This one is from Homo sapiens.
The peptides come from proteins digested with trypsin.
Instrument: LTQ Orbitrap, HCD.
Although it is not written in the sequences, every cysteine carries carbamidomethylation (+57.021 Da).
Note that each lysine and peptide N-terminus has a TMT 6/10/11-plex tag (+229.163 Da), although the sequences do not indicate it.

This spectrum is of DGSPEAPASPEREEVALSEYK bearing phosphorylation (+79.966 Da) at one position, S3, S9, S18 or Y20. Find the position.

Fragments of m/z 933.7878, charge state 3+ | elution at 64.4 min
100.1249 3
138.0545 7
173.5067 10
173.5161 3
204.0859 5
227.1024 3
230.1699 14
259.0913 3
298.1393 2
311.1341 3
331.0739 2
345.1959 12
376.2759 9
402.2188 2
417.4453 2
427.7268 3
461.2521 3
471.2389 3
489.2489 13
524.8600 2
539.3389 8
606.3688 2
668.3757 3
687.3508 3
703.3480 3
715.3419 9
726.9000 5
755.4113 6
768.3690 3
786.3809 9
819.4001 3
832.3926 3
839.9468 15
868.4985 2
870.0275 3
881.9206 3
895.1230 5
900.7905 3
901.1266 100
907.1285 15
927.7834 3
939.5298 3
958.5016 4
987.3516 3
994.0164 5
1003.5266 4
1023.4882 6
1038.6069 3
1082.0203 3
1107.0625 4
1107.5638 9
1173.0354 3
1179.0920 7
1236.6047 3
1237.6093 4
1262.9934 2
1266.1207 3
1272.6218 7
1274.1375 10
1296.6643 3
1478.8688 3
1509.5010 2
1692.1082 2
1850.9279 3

Modification site S9, peptide DGSPEAPAS(ph)PEREEVALSEYK. Compatible with b3 at 489.2489, b5 at 715.3419 and b6 at 786.3809: S9. Not compatible: S3. Ion evidence (y10(2+) at 726.9000, y4 at 755.4113 and y12(2+) at 839.9468) fits S9, not S18. Fits S9, not Y20: y2 at 539.3389, y4 at 755.4113 and y12(2+) at 839.9468.

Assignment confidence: secure, 99%
Peak annotations: 227.1024 = internal PE | 230.1699 = cleaved tag | 259.0913 = internal EE | 298.1393 = internal PEA | 345.1959 = b1 | 376.2759 = y1 | 402.2188 = b2 | 461.2521 = a3 | 471.2389 = b3-18 | 489.2489 = b3 | 539.3389 = y2 | 668.3757 = y3 | 687.3508 = a5 | 703.3480 = b12-98(2+) | 715.3419 = b5 | 726.9000 = y10(2+) | 755.4113 = y4 | 768.3690 = b6-18 | 786.3809 = b6 | 832.3926 = b14-98(2+) | 839.9468 = y12(2+) | 868.4985 = y5 | 881.9206 = b15-98(2+) | 901.1266 = precursor-98(3+) | 927.7834 = precursor-18(3+) | 939.5298 = y6 | 958.5016 = y15-98(2+) | 994.0164 = y16-98(2+) | 1023.4882 = b9-98 | 1038.6069 = y7 | 1082.0203 = b19-98(2+) | 1107.0625 = y18-98(2+) | 1107.5638 = y18-98(2+)+i | 1179.0920 = y20-98(2+) | 1296.6643 = y9